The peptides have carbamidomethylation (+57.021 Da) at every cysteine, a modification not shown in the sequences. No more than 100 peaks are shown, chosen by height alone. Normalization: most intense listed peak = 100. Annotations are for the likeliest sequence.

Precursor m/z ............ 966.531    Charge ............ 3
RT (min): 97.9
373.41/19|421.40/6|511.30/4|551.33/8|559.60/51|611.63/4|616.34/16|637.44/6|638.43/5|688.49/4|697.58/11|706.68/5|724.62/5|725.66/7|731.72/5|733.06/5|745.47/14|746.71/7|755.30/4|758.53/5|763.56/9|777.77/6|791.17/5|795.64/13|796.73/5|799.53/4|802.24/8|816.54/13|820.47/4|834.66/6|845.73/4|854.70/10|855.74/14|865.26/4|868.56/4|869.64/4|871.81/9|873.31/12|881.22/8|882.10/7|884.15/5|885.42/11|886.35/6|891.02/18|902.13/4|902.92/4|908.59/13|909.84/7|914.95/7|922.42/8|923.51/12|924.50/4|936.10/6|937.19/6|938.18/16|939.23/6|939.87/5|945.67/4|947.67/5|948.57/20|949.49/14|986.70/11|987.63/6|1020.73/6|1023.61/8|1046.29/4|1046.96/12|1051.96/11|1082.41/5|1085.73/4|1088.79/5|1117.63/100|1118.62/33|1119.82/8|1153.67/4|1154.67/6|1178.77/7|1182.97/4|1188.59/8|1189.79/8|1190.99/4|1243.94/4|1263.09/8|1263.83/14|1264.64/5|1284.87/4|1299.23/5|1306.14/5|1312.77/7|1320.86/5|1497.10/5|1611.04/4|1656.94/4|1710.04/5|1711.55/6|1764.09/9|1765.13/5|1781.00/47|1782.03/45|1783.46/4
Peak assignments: {"373.41": "y3", "697.58": "y6", "923.51": "y8", "1020.73": "y9", "1117.63": "y10", "559.60": "y10^2", "1188.59": "y11", "881.22": "y16^2", "938.18": "y17^2", "1051.96": "y19^2", "611.63": "b6", "724.62": "b7", "795.64": "b8", "908.59": "b9", "1023.61": "b10", "1611.04": "b15", "1710.04": "b16", "855.74": "b16^2", "1781.00": "b17", "891.02": "b17^2", "1263.09": "b24^2", "986.70": "y18-H2O^2", "796.73": "b8 iso1", "924.50": "y8 iso1", "1118.62": "y10 iso1", "1782.03": "b17 iso1"}
Potential peptides:
1) LVLATLLALDNPNFDVAPPPEPQVPEK [0.99]
Monoisotopic mass: 2896.5586 Da | Cleavages seen: 13 of 26 | Measured neutral mass: 2896.571 Da | Order not shown by the fragments: L1-L6, P12-D15, P20-E21, P22-V24, P25-K27

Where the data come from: The sample under study is from Myxococcus xanthus DK 1622. Sample details: strain: DK1622; material: colony cells from interaction zone; medium: CTT agar (1.5%); pairing: wild type with wild type (non-boundary); genotype: wild type. The proteins were cleaved with trypsin. Data were collected with CID fragmentation on LTQ Orbitrap Velos. Fragment tolerance: 0.5 m/z.